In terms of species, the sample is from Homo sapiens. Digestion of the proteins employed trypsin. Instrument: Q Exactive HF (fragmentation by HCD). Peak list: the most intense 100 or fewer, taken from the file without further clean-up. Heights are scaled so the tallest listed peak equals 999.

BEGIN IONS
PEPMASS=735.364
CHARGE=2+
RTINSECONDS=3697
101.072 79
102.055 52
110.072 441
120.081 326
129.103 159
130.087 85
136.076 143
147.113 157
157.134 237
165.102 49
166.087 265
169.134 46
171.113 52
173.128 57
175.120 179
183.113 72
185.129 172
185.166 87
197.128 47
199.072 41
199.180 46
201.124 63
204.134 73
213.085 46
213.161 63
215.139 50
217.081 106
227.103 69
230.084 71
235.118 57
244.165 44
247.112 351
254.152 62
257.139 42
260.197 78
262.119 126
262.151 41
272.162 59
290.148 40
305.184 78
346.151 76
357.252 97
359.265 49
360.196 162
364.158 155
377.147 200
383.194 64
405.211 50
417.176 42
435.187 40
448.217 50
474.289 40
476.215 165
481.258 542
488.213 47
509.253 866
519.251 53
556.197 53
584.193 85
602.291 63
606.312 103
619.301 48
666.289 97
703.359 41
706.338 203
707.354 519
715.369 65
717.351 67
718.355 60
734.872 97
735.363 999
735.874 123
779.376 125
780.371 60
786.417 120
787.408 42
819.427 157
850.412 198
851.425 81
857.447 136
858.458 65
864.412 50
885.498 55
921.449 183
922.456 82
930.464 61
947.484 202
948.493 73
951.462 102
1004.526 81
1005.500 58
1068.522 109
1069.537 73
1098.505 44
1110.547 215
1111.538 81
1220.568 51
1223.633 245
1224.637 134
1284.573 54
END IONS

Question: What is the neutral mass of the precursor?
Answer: It is 1468.713 Da, since (m/z − 1.00728) × 2 gives that value.

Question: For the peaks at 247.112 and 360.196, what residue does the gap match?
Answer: Taking the difference yields 113.084, in agreement with leucine or isoleucine (L/I), residue mass 113.084.

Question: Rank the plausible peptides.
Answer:
  VM(ox)LYQISEEVSR | good

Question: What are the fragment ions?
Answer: 175.12 (y1), 262.15 (y2), 619.30 (y5), 706.34 (y6), 819.43 (y7), 947.48 (y8), 1110.55 (y9), 1223.63 (y10), 247.11 (b2), 360.20 (b3), 930.46 (y8-NH3), 183.11 (b2-CH4SO), 101.07 (imm. Q), 102.06 (imm. E), 136.08 (imm. Y), 948.49 (y8 M+1), 1224.64 (y10 M+1)
Another precursor seems to contribute: ALSEFAALM(ox)NTER (2+, m/z 734.86): 185.13 (b2), 272.16 (b3), 405.21 (y3), 519.25 (y4), 666.29 (y5), 779.38 (y6), 850.41 (y7), 921.45 (y8), 1068.52 (y9)